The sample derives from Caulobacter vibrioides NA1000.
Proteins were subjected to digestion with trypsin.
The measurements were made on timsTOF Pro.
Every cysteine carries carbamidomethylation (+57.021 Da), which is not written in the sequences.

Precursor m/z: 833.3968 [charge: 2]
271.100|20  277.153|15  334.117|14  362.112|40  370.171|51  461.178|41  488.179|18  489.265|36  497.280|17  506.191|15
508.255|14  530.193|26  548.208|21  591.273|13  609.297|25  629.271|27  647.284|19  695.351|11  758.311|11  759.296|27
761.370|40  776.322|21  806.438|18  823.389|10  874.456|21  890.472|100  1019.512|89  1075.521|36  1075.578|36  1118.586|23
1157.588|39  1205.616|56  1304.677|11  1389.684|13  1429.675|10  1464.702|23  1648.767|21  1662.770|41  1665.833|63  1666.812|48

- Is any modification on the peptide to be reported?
  No.

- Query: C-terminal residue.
  Arginine, symbol R.

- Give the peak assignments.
  890.472: y8+
1019.512: y9+
1205.616: y11+
461.178: b4+
362.112: b3+
629.271: b6-H2O+
759.296: b7-NH3+
530.193: b5-H2O+
609.297: y5+
1118.586: y10+
1464.702: y13+
776.322: b7+
548.208: b5+
647.284: b6+
334.117: a3+
508.255: y4+
758.311: b7-H2O+
1304.677: y12+

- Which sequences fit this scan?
  SNCVSVEPLATEFGR
Probability: 0.99
Likely also present: LYAENPATGFLPSTGK/2 at m/z 833.43, with b2+ 277.153, y5+ 489.265, b5+ 591.273, y8+ 806.438, y11+ 1075.578